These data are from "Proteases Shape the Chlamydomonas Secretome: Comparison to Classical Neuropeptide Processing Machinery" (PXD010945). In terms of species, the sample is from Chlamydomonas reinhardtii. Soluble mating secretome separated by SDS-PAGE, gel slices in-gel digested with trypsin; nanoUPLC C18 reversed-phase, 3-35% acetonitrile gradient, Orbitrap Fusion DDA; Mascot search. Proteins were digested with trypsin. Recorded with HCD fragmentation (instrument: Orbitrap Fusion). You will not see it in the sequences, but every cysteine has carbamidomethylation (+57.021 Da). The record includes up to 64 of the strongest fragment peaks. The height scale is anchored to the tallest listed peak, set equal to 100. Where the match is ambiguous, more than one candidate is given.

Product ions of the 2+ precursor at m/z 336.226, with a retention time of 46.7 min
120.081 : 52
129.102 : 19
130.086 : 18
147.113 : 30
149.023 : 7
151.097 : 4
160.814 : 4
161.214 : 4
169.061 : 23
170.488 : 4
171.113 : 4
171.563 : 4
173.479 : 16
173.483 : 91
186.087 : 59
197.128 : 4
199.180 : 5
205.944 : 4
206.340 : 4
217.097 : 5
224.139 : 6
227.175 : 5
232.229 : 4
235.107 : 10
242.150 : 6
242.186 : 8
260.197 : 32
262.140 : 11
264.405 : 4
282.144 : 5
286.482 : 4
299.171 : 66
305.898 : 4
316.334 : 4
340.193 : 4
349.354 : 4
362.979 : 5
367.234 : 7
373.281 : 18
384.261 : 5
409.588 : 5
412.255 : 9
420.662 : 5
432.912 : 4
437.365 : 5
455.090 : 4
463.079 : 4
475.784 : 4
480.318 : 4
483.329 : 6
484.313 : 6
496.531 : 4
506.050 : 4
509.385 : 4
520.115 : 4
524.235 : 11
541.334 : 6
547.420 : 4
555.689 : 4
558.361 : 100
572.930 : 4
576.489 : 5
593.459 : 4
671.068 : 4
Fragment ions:
y1 +K	147.113
y2 +L	260.197
y3 +L	373.281
y6 +GGA	558.361
b2 +LG	171.113
b4 +GA	299.171
b5 +L	412.255
y1-H2O	129.102
y1-NH3	130.086
y2-H2O	242.186
y5-NH3	484.313
y6-NH3	541.334
a5	384.261
int. GGA	186.087
int. GAL	242.150
Candidate sequences:
- LGGALLK | 0.45
- IGGAILK | 0.45
The sequence fits with Ile and with Leu.
Observed mass: 670.437 Da